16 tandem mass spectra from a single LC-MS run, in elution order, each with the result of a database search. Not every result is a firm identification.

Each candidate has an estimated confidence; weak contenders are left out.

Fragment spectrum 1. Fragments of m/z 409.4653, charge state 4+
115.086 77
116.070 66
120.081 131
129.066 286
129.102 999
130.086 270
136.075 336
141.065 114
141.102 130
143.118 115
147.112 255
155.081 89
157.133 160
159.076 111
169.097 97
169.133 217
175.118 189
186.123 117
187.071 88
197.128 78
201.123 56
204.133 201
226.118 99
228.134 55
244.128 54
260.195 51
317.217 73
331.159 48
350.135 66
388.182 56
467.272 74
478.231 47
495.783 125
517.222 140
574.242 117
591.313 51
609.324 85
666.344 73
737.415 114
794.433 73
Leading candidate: [Carbamidomethyl]-GAADKSDPVKDAYLK
Probability correct: 0.10
Next best: GAAD[Carbamidomethyl]KSDPVKDAYLK (confidence 0.10); GAADKSD[Carbamidomethyl]PVKDAYLK (confidence 0.10)
Precursor neutral mass: 1633.832 Da
Annotated peaks for the leading candidate: 129.102 y1-H2O, 130.086 y1-NH3, 136.075 immonium Y, 147.112 y1, 260.195 y2, 331.159 int. DKS, 350.135 int. DAY, 467.272 y8++, 478.231 int. KDAY, 591.313 y5-H2O, 609.324 y5, 737.415 y6

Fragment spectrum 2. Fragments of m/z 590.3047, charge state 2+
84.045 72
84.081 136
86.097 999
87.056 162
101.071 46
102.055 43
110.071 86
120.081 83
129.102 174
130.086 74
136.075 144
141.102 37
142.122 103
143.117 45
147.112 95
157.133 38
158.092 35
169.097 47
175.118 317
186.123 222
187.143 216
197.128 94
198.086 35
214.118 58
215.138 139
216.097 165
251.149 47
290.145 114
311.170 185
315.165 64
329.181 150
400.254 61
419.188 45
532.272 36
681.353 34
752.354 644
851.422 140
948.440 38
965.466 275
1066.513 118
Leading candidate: none found
Precursor neutral mass: 1178.595 Da

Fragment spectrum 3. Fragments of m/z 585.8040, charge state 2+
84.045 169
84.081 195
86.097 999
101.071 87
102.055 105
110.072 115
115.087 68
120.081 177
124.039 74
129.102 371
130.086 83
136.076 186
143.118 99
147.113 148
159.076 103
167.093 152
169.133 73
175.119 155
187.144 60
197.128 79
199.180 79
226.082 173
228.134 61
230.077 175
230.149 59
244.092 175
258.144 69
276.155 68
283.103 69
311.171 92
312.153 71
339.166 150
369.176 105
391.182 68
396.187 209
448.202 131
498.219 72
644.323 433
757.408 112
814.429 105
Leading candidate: ENLGLPVD[Carbamidomethyl]EK
Probability correct: 0.70
Precursor neutral mass: 1169.593 Da
Annotated peaks: 84.045 immonium E-H2O, 84.081 immonium K-NH3, 86.097 immonium L/I, 102.055 a1, 129.102 y1-H2O, 130.086 y1-NH3, 147.113 y1, 169.133 int. PV-CO, 197.128 int. PV, 226.082 b2-H2O, 228.134 int. NL, 244.092 b2, 258.144 y2-H2O, 276.155 y2, 339.166 b3-H2O, 369.176 int. PVD[Carbamidomethyl], 396.187 b4-H2O, 448.202 y3, 498.219 int. PVD[Carbamidomethyl]E, 644.323 y5, 757.408 y6, 814.429 y7

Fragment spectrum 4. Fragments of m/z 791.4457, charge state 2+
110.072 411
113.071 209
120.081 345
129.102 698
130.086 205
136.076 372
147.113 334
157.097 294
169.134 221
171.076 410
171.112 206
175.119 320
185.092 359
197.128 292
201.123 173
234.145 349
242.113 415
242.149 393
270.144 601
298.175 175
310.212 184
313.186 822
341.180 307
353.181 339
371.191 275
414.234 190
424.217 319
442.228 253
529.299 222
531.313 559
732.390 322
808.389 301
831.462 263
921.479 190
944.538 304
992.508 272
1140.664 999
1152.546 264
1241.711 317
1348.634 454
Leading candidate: AP[Oxidation]GVTPVIVSNPTVSK
Probability correct: 0.75
Precursor neutral mass: 1580.877 Da
Annotated peaks: 129.102 y1-H2O, 130.086 y1-NH3, 147.113 y1, 157.097 a2, 169.134 int. PV-CO, 171.076 int. P[Oxidation]G, 185.092 b2, 197.128 int. PV, 201.123 int. VT, 234.145 y2, 242.113 b3, 270.144 int. P[Oxidation]GV, 298.175 int. VTP, 310.212 int. PVI, 313.186 a4, 341.180 b4, 371.191 int. P[Oxidation]GVT, 414.234 a5, 424.217 b5-H2O, 442.228 b5, 531.313 y5, 732.390 y7, 831.462 y8, 944.538 y9, 1140.664 y11, 1241.711 y12

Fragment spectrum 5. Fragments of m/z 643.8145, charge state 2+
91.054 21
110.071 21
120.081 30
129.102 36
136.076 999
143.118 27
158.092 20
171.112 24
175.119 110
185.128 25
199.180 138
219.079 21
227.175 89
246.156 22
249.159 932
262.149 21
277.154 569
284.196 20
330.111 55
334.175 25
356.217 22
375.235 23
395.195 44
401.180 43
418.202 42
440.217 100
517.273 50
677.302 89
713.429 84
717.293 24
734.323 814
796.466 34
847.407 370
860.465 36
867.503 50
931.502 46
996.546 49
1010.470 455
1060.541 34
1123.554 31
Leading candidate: YLYIGC[Carbamidomethyl]VD[Carbamidomethyl]AR
Probability correct: 0.90
Monoisotopic mass: 1285.6125 Da; Mass error: +1.5 ppm; Precursor neutral mass: 1285.614 Da
Annotated peaks: 136.076 immonium Y, 143.118 int. IG-CO, 158.092 y1-NH3, 171.112 int. IG, 175.119 y1, 246.156 y2, 249.159 a2, 277.154 b2, 334.175 int. YIG, 401.180 y3-NH3, 418.202 y3, 440.217 b3, 517.273 y4, 677.302 y5, 717.293 y6-NH3, 734.323 y6, 847.407 y7, 1010.470 y8, 1123.554 y9

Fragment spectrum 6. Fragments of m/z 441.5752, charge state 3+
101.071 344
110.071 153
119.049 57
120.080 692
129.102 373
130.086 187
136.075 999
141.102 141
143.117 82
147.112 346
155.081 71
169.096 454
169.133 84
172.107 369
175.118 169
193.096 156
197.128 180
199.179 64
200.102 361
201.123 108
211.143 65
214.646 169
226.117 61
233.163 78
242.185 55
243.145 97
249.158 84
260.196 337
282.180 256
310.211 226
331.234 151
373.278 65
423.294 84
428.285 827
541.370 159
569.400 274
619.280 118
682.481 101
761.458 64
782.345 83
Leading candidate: NKN[Deamidated]GFGYLPALK
Probability correct: 0.95
Monoisotopic mass: 1321.7030 Da; Mass error: +0.6 ppm; Precursor neutral mass: 1321.704 Da
Annotated peaks: 120.080 immonium F, 129.102 y1-H2O, 130.086 y1-NH3, 136.075 immonium Y, 141.102 int. PA-CO, 147.112 y1, 169.096 int. PA, 211.143 int. LP, 214.646 y4++, 226.117 b2-NH3, 242.185 y2-H2O, 243.145 b2, 260.196 y2, 282.180 int. LPA, 331.234 y3, 428.285 y4, 541.370 y5, 619.280 b6, 761.458 y7, 782.345 b7

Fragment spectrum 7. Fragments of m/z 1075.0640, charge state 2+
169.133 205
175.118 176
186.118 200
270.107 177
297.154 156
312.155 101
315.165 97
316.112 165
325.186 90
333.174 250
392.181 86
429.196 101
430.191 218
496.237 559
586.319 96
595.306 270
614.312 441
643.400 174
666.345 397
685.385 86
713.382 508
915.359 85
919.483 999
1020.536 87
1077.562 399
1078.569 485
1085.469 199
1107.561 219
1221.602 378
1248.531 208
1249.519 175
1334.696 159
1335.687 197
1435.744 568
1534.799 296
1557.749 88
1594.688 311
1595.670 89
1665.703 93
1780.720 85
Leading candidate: GKEDALVTLNSTPGVAVYGEK picked at isotope +1
Probability correct: 0.99
Monoisotopic mass: 2147.1110 Da; Precursor neutral mass: 2148.113 Da (M+1 peak)
Annotated peaks: 297.154 b3-H2O, 315.165 b3, 316.112 int. EDA, 325.186 int. PGVA, 333.174 y3, 429.196 int. EDAL, 430.191 b4, 496.237 y4, 586.319 a6, 595.306 y5, 614.312 b6, 666.345 y6, 685.385 a7, 713.382 b7, 919.483 y9, 1020.536 y10, 1107.561 y11, 1221.602 y12, 1334.696 y13, 1435.744 y14, 1534.799 y15

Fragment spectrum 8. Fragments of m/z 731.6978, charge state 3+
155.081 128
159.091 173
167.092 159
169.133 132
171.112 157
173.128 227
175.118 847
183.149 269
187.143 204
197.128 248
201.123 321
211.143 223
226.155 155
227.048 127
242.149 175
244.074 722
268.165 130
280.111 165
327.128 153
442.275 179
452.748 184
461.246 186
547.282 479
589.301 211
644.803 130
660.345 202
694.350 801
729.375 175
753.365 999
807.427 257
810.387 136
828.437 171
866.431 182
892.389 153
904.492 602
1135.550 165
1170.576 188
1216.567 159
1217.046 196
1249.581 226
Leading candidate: KPFWKEDGANDPLFSAVDR picked at isotope +1
Probability correct: 0.90
Monoisotopic mass: 2191.0698 Da; Precursor neutral mass: 2192.072 Da (M+1 peak)
Annotated peaks: 159.091 immonium W, 175.118 y1, 226.155 b2, 327.128 int. NDP, 452.748 y8++, 547.282 y5, 644.803 b11++, 694.350 y6, 807.427 y7, 904.492 y8

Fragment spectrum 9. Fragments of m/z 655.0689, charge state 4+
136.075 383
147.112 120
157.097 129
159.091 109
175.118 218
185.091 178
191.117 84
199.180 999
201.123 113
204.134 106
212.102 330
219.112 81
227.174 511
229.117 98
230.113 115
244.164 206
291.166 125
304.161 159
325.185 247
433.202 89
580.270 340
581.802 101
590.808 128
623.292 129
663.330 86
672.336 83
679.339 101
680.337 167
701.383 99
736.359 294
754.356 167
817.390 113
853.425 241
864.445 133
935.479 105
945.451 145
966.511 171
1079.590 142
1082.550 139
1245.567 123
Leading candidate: [Acetyl]-HKDNLAAFM[Oxidation]VTYPSTFGVFEER
Probability correct: 0.30
Precursor neutral mass: 2616.246 Da
Annotated peaks: 136.075 immonium Y, 175.118 y1, 212.102 b3++, 304.161 y2, 433.202 y3, 580.270 y4, 679.339 y5, 736.359 y6, 817.390 b14++

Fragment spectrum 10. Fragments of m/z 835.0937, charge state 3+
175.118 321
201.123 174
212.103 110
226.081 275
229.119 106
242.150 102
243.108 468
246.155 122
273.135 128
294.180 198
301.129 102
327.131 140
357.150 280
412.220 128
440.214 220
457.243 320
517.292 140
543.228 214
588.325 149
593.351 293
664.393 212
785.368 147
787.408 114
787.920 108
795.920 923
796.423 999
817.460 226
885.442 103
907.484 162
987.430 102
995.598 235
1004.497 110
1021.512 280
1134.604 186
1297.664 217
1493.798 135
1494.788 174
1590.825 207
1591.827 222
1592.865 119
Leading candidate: NQNWIQGAPPVYLNNEAPLHAR picked at isotope +1
Probability correct: 0.99
Monoisotopic mass: 2501.2564 Da; Precursor neutral mass: 2502.259 Da (M+1 peak)
Annotated peaks: 175.118 y1, 226.081 b2-NH3, 242.150 int. IQ, 243.108 b2, 246.155 y2, 273.135 int. NW-CO, 294.180 int. PPV, 301.129 int. NW, 357.150 b3, 457.243 int. PPVY, 543.228 b4, 593.351 y5, 664.393 y6, 787.408 y14-NH3++, 795.920 y14++, 796.423 y14++ 13C, 907.484 y8, 1004.497 y9-NH3, 1021.512 y9, 1134.604 y10, 1297.664 y11, 1493.798 y13, 1494.788 y13 13C, 1590.825 y14, 1591.827 y14 13C

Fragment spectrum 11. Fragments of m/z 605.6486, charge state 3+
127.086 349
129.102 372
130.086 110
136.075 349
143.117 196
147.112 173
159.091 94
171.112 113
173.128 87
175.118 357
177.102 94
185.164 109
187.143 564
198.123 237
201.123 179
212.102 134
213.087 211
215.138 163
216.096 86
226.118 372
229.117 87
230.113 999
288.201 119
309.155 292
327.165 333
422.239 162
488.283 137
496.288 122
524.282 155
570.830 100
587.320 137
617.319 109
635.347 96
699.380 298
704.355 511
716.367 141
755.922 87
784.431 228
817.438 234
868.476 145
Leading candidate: IFKDYC[Carbamidomethyl]GLLSEEALR picked at isotope +1
Probability correct: 0.85
Monoisotopic mass: 1812.9080 Da; Precursor neutral mass: 1813.924 Da (M+1 peak)
Annotated peaks: 136.075 immonium Y, 175.118 y1, 288.201 y2, 488.283 y4, 617.319 y5, 704.355 y6, 817.438 y7

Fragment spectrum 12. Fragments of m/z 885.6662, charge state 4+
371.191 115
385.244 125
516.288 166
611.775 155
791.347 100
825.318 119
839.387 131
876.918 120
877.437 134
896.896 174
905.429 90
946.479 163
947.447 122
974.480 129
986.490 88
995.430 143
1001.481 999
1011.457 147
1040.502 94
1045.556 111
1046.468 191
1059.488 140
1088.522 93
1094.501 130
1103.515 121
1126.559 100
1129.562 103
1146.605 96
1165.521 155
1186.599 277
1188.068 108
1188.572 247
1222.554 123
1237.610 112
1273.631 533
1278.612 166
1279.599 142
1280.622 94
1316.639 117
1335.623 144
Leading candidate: [Carbamidomethyl]-LAEEWDGHAVGLIAEVDC[Carbamidomethyl]TTEGKPLC[Carbamidomethyl]DANGVR
Probability correct: 0.20
Next best: LAE[Carbamidomethyl]EWDGHAVGLIAEVDC[Carbamidomethyl]TTEGKPLC[Carbamidomethyl]DANGVR (confidence 0.10)
Precursor neutral mass: 3538.636 Da
Annotated peaks for the leading candidate: 371.191 b3, 516.288 y5, 611.775 b11++, 791.347 y7, 839.387 y15++, 896.896 y16++, 995.430 b8, 1001.481 y9, 1046.468 y19++, 1094.501 y20-NH3++, 1129.562 y10, 1165.521 b10, 1186.599 y11, 1188.068 y22++, 1188.572 y22++ 13C, 1222.554 b11, 1237.610 y23++, 1335.623 b12

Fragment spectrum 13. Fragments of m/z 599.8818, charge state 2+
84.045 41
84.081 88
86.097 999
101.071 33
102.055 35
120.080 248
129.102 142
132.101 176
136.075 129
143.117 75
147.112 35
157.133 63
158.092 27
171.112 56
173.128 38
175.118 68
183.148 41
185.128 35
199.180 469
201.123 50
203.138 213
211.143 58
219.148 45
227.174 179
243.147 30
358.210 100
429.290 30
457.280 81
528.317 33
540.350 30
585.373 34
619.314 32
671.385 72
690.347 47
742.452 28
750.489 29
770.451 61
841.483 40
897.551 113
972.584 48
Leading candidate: LIANKPIFVAL
Probability correct: 0.99
Monoisotopic mass: 1197.7485 Da; Mass error: +0.4 ppm; Precursor neutral mass: 1197.749 Da
Annotated peaks: 84.081 immonium K-NH3, 86.097 immonium L/I, 120.080 immonium F, 132.101 y1, 143.117 int. VA-CO, 171.112 int. VA, 183.148 int. PI-CO, 185.128 y2-H2O, 199.180 a2, 203.138 y2, 211.143 int. PI, 227.174 b2, 358.210 int. PIF, 457.280 int. PIFV, 528.317 int. PIFVA, 540.350 b5, 750.489 b7, 897.551 b8, 972.584 y9

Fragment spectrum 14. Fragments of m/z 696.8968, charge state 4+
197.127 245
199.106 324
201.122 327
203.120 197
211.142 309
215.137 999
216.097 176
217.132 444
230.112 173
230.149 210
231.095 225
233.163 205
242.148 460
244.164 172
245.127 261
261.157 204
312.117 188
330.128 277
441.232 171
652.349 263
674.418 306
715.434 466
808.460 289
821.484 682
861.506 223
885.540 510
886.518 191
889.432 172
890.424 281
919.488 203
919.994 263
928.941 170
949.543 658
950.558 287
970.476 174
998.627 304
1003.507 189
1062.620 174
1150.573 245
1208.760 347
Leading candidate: TLFPFSIEKGPDDKPLLGLPTELKK picked at isotope +1
Probability correct: 0.60
Precursor neutral mass: 2783.558 Da (M+1 peak)
Annotated peaks: 197.127 b2-H2O, 215.137 b2, 441.232 int. LPTE, 715.434 y6, 885.540 y8, 998.627 y9, 1208.760 y11

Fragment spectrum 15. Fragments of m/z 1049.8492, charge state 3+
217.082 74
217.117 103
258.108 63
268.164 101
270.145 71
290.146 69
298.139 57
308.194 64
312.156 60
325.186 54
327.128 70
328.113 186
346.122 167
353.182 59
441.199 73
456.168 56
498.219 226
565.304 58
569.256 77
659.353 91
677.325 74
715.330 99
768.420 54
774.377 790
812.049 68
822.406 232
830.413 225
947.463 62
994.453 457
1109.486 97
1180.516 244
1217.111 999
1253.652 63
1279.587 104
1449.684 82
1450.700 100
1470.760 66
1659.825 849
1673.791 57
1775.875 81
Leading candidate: ESELGAQPPLGFFDPLGLVADGDQEKFDR
Probability correct: 0.90
Monoisotopic mass: 3146.5197 Da; Mass error: +1.9 ppm; Precursor neutral mass: 3146.526 Da
Annotated peaks: 217.082 b2, 258.108 int. QE, 268.164 int. PLG, 290.146 y2, 308.194 int. PPL, 328.113 b3-H2O, 346.122 b3, 441.199 b4-H2O, 498.219 b5-H2O, 565.304 y4, 569.256 b6-H2O, 659.353 int. PPLGFF, 677.325 y5-NH3, 715.330 b7, 822.406 y6, 830.413 y15++, 994.453 y8, 1109.486 y9, 1180.516 y10, 1217.111 y22++, 1279.587 y11, 1449.684 y13, 1450.700 y13 13C, 1659.825 y15

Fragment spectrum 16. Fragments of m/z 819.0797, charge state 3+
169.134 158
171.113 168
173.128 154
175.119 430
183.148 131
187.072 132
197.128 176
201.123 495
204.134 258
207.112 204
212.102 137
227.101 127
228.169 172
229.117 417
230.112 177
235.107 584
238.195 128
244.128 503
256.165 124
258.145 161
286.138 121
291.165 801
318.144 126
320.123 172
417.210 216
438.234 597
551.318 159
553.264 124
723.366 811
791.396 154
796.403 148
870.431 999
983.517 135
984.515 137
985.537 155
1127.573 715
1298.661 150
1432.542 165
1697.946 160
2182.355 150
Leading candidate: YAYSLTSQTAAGLGSLFGDLFSGK picked at isotope +1
Probability correct: 0.90
Monoisotopic mass: 2453.2115 Da; Precursor neutral mass: 2454.217 Da (M+1 peak)
Annotated peaks: 171.113 int. GL, 173.128 int. SL-CO, 201.123 int. SL, 204.134 y2, 207.112 a2, 212.102 int. QT-H2O, 229.117 int. DL, 230.112 int. QT, 235.107 b2, 244.128 int. TAA, 258.145 int. LGS, 286.138 int. GDL, 291.165 y3, 320.123 int. FGD, 438.234 y4, 551.318 y5, 723.366 y7, 870.431 y8, 983.517 y9, 984.515 y9 13C, 1127.573 y11

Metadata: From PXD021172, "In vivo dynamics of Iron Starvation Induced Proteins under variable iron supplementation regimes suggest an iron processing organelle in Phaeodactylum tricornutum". Taxonomy: Phaeodactylum tricornutum. Digestion protease: trypsin. The instrument in this experiment was Q Exactive Plus.